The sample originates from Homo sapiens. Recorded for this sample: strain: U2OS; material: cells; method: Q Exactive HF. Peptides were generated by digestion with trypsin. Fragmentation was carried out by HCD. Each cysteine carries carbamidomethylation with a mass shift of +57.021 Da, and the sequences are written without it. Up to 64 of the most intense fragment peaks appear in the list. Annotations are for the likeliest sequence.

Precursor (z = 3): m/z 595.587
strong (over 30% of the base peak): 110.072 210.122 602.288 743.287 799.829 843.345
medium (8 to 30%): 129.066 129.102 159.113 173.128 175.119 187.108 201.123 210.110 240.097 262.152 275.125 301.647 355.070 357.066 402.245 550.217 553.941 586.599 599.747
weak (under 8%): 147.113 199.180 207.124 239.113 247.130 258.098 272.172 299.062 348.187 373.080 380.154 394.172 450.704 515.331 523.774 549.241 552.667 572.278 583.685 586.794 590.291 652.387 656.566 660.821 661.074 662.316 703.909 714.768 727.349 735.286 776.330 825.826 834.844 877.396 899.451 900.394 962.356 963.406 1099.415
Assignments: y1 147.113, y4 348.187, y6 572.278, y9 962.356, y10 1099.415, y10²⁺ 550.217, y11²⁺ 599.747, y14²⁺ 743.287, y15²⁺ 799.829, y16²⁺ 843.345, b2 187.108, y1-H2O 129.102, a2 159.113, internal SL-CO 173.128, internal SL 201.123, immonium H 110.072
Likeliest peptide: VSLGDDVHDCDSHGSGK
Reliability: 0.99
Chemical formula: C70H109N23O30S
Calculated monoisotopic mass: 1783.7431 Da
Explained intensity: 47%
Species: Homo sapiens
Precursor neutral mass: 1783.739 Da